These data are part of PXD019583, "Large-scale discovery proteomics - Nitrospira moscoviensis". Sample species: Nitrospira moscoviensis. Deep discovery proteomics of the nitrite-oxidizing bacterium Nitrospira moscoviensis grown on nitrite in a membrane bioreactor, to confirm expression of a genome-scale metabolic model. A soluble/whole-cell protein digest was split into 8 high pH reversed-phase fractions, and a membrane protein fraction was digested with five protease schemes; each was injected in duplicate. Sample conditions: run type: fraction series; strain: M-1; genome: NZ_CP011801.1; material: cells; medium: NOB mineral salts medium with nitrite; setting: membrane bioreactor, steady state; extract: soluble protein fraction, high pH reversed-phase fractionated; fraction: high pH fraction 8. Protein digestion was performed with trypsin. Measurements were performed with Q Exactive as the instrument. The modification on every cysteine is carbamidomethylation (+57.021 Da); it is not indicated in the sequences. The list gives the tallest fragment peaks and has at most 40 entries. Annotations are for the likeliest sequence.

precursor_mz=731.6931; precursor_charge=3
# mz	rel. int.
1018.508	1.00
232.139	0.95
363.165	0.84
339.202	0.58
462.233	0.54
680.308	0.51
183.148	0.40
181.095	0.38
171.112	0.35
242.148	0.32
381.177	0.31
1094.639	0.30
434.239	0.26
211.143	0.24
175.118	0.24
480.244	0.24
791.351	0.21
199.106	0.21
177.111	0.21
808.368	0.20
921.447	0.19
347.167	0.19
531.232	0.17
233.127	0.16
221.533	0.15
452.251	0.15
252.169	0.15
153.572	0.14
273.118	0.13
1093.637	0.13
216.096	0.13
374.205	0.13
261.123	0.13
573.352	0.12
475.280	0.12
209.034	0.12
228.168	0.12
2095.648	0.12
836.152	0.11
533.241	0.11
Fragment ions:
| m/z | ion |
|---|---|
| 175.12 | y1 |
| 232.14 | y2 |
| 347.17 | y3 |
| 533.24 | y4 |
| 680.31 | y5 |
| 808.37 | y6 |
| 921.45 | y7 |
| 1018.51 | y8 |
| 381.18 | b4 |
| 480.24 | b5 |
| 791.35 | y6-NH3 |
| 363.17 | b4-H2O |
| 462.23 | b5-H2O |
| 452.25 | a5 |
| 171.11 | int. PT-CO |
| 181.10 | int. PT-H2O |
| 183.15 | int. LP-CO |
| 199.11 | int. PT |
| 211.14 | int. LP |
| 216.10 | int. NT |
| 242.15 | int. LQ |
| 273.12 | int. NTG |
| 339.20 | int. PLQ |
Likeliest peptide: (-17.03)-QAPTVYNTGFLPLQFWDGR
Assignment confidence: 0.99
Molecular formula: C104H145N25O28
Explained intensity: 76%
Bonds covered: 10 of 18
Observed mass: 2192.057 Da